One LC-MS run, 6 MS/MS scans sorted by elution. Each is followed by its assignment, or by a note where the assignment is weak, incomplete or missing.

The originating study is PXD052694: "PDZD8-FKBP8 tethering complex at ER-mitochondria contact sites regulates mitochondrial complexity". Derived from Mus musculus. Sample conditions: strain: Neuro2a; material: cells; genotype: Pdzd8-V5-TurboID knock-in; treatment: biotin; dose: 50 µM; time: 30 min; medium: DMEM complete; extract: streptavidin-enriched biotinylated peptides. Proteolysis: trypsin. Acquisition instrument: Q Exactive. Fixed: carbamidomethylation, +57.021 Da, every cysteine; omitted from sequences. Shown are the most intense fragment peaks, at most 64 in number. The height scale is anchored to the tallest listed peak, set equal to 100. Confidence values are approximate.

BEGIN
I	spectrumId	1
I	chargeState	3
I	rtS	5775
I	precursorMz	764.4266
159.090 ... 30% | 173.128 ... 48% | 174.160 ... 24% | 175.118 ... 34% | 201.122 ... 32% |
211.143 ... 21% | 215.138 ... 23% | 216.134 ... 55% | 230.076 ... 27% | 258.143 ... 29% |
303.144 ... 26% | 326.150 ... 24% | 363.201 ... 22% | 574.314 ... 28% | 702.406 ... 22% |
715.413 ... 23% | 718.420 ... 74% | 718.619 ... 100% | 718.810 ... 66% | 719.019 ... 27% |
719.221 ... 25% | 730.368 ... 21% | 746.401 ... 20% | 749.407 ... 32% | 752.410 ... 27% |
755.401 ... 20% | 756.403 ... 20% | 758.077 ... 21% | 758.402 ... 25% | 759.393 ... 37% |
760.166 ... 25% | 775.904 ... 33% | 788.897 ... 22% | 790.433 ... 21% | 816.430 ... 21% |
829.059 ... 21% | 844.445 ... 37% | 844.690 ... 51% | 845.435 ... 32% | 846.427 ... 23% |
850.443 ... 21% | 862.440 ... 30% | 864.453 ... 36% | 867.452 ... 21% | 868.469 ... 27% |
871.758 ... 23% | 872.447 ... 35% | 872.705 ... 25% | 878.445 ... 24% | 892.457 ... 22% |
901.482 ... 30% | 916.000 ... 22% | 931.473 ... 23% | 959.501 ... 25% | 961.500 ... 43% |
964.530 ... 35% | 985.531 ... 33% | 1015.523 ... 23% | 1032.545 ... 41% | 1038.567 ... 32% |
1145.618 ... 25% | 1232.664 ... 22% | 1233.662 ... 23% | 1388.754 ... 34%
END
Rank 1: SKFGANAILGVSLAVCKAGAVEK at M+1 [90%]
Molecular formula: C101H172N28O30S
Theoretical neutral mass: 2289.2515 Da
Intensity explained: 28%
Bonds covered: 10 of 22
Precursor neutral mass: 2290.258 Da (M+1 peak)
Residues the ladder does not order: S1-K2, G4-L9, G10-V11, A18-K23
Explained peaks: 216.134 -> b2 | 258.143 -> y2-H2O | 363.201 -> b3 | 574.314 -> y6 | 702.406 -> y7 | 758.077 -> precursor-H2O 3+ | 758.402 -> precursor-NH3 3+ | 844.445 -> y8-H2O | 850.443 -> b17-NH3 2+ | 862.440 -> y8 | 961.500 -> y9 | 964.530 -> y20 2+ | 1015.523 -> y10-NH3 | 1032.545 -> y10 | 1145.618 -> b12 | 1232.664 -> y12 | 1233.662 -> y12 iso1 | 1388.754 -> y14

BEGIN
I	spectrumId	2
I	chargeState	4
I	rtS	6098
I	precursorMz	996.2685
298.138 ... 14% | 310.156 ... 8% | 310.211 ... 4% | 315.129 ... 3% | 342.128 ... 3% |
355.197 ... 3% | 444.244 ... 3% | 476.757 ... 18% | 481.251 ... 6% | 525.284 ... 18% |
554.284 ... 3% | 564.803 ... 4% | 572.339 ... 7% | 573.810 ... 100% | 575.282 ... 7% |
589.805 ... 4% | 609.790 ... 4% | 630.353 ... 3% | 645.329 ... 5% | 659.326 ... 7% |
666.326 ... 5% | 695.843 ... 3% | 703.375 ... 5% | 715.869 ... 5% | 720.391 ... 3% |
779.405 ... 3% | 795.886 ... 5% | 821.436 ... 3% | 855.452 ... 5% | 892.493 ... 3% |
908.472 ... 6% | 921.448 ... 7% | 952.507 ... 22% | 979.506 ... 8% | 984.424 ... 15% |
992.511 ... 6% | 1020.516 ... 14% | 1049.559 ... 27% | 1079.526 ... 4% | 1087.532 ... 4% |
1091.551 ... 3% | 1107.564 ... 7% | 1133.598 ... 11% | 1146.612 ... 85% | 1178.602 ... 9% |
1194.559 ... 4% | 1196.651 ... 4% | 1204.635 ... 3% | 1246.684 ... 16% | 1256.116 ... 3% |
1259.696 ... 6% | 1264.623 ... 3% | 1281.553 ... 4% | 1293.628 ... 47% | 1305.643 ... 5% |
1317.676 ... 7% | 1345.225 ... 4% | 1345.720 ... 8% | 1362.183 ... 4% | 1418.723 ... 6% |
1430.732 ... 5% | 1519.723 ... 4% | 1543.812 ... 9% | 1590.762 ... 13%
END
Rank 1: not identified
Precursor neutral mass: 3981.045 Da

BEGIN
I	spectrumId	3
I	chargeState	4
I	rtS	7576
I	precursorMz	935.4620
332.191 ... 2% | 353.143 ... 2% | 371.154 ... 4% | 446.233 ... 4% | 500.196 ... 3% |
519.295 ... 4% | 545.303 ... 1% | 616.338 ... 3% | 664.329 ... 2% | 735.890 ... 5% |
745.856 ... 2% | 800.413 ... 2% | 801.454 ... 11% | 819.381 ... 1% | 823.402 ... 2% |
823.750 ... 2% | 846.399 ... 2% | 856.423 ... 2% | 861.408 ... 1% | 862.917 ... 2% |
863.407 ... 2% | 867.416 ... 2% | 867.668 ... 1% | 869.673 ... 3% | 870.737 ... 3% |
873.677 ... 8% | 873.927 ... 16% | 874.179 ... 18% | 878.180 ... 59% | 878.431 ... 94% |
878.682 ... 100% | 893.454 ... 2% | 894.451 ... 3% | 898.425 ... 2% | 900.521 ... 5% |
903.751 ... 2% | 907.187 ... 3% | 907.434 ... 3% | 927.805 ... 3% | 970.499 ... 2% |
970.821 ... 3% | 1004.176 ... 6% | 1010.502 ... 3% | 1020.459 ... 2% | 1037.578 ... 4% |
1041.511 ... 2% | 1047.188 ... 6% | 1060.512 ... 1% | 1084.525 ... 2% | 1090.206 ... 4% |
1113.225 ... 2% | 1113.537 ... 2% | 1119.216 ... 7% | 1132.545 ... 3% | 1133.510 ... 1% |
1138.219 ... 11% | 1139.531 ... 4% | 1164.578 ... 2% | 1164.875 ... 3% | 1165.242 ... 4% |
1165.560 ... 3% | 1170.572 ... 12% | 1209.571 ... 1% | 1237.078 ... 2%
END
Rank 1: LDPGSEETQTLVREYFSWEGTFQHVGKAVNQGK at M+1 [95%]
Molecular formula: C166H249N45O54
Theoretical neutral mass: 3736.8122 Da
Intensity explained: 76%
Bonds covered: 21 of 32
Precursor neutral mass: 3737.819 Da (M+1 peak)
Residues the ladder does not order: L1-D2, T10-L11, R13-Y15, F16-S17, G20-Q23, G26-K27, Q31-K33
Explained peaks: 332.191 -> y3 | 371.154 -> internal PGSE | 446.233 -> y4 | 500.196 -> internal PGSEE | 519.295 -> y10 2+ | 545.303 -> y5 | 616.338 -> y6 | 735.890 -> y14 2+ | 800.413 -> y15 2+ | 801.454 -> y8 | 823.402 -> y21 3+ | 856.423 -> y22 3+ | 878.180 -> y31 4+ | 878.431 -> y31 4+ iso1 | 878.682 -> y31 4+ iso2 | 893.454 -> y16 2+ | 900.521 -> y9 | 927.805 -> y24 3+ | 970.499 -> y25 3+ | 1004.176 -> y26 3+ | 1010.502 -> y18 2+ | 1037.578 -> y10 | 1041.511 -> b27 3+ | 1047.188 -> y27 3+ | 1090.206 -> y28 3+ | 1119.216 -> y29 3+ | 1138.219 -> y30 3+ | 1170.572 -> y31 3+

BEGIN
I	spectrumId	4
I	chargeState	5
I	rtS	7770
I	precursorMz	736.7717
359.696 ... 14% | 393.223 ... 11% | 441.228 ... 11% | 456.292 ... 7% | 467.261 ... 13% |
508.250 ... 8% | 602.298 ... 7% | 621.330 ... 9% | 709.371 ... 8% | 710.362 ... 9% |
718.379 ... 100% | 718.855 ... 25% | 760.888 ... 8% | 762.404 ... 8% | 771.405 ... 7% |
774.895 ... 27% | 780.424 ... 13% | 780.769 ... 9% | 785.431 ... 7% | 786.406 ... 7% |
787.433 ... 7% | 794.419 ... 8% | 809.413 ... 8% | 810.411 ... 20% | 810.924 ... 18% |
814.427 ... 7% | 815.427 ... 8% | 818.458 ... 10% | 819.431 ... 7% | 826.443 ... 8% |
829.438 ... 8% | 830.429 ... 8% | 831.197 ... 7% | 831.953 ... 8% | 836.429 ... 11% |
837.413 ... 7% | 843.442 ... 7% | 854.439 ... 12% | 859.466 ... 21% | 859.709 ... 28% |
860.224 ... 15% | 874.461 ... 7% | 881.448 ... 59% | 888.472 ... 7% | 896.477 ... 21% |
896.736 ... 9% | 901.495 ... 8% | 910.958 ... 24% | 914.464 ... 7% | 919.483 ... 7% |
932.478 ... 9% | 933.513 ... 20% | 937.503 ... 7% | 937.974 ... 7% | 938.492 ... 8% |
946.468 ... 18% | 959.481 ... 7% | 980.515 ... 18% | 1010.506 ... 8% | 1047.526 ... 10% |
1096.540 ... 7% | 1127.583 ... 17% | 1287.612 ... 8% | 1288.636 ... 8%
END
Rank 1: HKQFWRYFAGNLASGGAAGATSLCFVYPLDFAR at M+1 [90%]
Molecular formula: C171H244N46O44S
Theoretical neutral mass: 3677.7990 Da
Intensity explained: 43%
Bonds covered: 14 of 32
Precursor neutral mass: 3678.822 Da (M+1 peak)
Residues the ladder does not order: H1-L12, S14-G16, A18-G19, A20-T21, S22-L23, F31-R33
Explained peaks: 359.696 -> y6 2+ | 393.223 -> y3 | 441.228 -> y7 2+ | 508.250 -> y4 | 621.330 -> y5 | 718.379 -> y6 | 774.895 -> b12 2+ | 810.411 -> b13 2+ | 881.448 -> y7 | 910.958 -> b16 2+ | 946.468 -> b17 2+ | 980.515 -> y8 | 1010.506 -> b19 2+ | 1096.540 -> b21 2+ | 1127.583 -> y9 | 1287.612 -> y10

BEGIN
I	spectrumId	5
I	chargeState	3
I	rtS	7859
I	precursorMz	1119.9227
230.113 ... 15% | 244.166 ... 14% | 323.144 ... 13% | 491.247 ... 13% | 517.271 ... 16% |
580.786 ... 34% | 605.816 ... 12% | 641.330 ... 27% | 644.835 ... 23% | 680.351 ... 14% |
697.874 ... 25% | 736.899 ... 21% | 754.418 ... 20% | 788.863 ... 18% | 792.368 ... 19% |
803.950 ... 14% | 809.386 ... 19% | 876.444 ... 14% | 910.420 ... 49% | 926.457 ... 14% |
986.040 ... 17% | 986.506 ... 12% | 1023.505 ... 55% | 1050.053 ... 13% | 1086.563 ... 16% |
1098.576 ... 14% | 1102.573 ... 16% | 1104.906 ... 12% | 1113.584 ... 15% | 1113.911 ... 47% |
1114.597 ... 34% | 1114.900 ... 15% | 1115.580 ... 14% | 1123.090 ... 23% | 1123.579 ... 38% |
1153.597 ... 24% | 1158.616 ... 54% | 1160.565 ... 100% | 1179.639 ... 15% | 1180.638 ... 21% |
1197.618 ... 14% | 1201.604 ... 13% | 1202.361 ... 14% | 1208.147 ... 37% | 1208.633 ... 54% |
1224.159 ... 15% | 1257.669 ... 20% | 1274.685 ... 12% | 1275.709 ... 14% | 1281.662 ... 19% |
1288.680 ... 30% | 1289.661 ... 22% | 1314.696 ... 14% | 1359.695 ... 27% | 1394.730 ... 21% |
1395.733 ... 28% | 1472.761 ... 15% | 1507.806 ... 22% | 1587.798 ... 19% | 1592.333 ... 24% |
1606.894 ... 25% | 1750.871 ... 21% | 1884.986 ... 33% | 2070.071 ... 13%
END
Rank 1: AITSAYYRGAVGALLVYDIAKHLTYENVER at M+1 [99%]
Molecular formula: C153H238N40O45
Theoretical neutral mass: 3355.7565 Da
Intensity explained: 61%
Bonds covered: 16 of 29
Precursor neutral mass: 3356.746 Da (M+1 peak)
Residues the ladder does not order: A1-R8, G9-V11, Y25-E26, N27-R30
Explained peaks: 491.247 -> internal LVYD | 517.271 -> y4 | 580.786 -> y9 2+ | 605.816 -> b12 2+ | 641.330 -> b13 2+ | 644.835 -> y10 2+ | 680.351 -> y11 2+ | 697.874 -> b14 2+ | 736.899 -> y12 2+ | 754.418 -> b15 2+ | 803.950 -> b16 2+ | 809.386 -> y6 | 910.420 -> y7 | 926.457 -> b8 | 1023.505 -> y8 | 1102.573 -> y19 2+ | 1113.584 -> precursor-H2O 3+ | 1113.911 -> precursor-NH3 3+ | 1153.597 -> b11 | 1158.616 -> b22-H2O 2+ | 1160.565 -> y9 | 1224.159 -> b23 2+ | 1274.685 -> b24 2+ | 1281.662 -> b13 | 1288.680 -> y10 | 1359.695 -> y11 | 1394.730 -> b14 | 1395.733 -> b14 iso1 | 1472.761 -> y12 | 1507.806 -> b15 | 1587.798 -> y13 | 1606.894 -> b16 | 1750.871 -> y14 | 1884.986 -> b18

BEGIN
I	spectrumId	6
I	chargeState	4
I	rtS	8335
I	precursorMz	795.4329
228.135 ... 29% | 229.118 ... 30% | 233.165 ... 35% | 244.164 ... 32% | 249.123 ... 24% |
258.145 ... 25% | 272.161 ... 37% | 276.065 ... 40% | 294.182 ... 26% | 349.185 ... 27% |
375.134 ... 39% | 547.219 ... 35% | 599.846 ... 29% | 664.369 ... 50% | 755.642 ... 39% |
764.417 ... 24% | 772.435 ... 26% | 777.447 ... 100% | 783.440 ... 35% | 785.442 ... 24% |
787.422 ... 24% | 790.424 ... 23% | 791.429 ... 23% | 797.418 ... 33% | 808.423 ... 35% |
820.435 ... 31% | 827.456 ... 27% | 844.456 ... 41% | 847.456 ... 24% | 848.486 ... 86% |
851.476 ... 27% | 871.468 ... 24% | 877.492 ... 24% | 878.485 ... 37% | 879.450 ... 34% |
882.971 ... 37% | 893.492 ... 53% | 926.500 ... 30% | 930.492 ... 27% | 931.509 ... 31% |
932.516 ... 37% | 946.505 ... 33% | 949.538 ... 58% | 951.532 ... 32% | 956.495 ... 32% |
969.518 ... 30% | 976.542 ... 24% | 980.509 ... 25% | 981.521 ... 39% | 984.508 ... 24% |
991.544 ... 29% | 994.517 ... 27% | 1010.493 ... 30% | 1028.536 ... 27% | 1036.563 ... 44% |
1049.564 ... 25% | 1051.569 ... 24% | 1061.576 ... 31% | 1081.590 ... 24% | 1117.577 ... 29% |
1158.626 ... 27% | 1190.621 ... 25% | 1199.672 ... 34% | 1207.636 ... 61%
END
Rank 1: TAVCDIPPRGLKMAVTFIGNSTAIQELFK at M+1 [90%]
Molecular formula: C142H233N37O41S2
Theoretical neutral mass: 3176.6726 Da
Intensity explained: 30%
Bonds covered: 9 of 28
Precursor neutral mass: 3177.702 Da (M+1 peak)
Residues the ladder does not order: T1-V3, C4-D5, I6-I18, G19-N20, Q25-L27, F28-K29
Explained peaks: 244.164 -> a3 | 272.161 -> b3 | 294.182 -> y2 | 375.134 -> internal VCD | 547.219 -> b5 | 664.369 -> y5 | 777.447 -> y6 | 848.486 -> y7 | 932.516 -> y8-NH3 | 949.538 -> y8 | 969.518 -> y26 3+ | 1036.563 -> y9 | 1207.636 -> y11